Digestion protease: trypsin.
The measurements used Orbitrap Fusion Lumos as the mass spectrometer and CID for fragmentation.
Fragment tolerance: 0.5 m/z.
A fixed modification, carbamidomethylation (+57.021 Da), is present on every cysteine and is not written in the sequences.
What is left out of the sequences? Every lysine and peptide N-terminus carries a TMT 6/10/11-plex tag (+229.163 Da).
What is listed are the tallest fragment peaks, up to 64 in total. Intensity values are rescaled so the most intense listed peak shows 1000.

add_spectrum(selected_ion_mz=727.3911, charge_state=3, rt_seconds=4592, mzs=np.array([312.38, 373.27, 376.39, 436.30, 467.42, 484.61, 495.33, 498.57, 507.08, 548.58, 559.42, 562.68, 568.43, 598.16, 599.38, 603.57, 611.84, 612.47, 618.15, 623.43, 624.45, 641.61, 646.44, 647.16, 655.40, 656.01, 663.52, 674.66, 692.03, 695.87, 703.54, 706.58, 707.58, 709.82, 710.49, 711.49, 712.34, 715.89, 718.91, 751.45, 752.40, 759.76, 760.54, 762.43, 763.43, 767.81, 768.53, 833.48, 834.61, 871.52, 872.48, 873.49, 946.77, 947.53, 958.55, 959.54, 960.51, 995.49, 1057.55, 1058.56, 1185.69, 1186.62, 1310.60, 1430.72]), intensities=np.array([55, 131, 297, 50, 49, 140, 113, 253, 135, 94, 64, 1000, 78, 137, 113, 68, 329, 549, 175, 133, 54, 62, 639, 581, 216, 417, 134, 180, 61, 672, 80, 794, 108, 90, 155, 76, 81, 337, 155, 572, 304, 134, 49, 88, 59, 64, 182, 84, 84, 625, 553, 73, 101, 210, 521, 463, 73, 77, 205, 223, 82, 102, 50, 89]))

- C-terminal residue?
  Arginine, i.e. R.

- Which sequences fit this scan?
  * QHQQPFQVSPQPFLNR (very strong, 99%)

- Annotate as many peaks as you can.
  b_3^2+ at 312.38; b_4^2+ at 376.39; y_7^2+ at 436.30; a_2 at 467.42; b_2 at 495.33; b_6^2+ at 498.57; b_7^2+ at 562.68; b_8^2+ at 611.84; b_3 at 623.43; b_3 13C at 624.45; y_5 at 646.44; b_9^2+ at 655.40; y_12-H2O^2+ at 706.58; b_4 at 751.45; b_4 13C at 752.40; b_11^2+ at 767.81; y_7 at 871.52; b_14^2+ at 946.77; y_8 at 958.55; b_6 at 995.49; y_9 at 1057.55; y_10 at 1185.69

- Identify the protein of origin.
  Putative Polycomb group protein ASXL2 (ASXL2, Q76L83), residues 592 to 607.

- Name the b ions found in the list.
  b2, b3, b4, b6, b7, b8, b9, b11 and b14.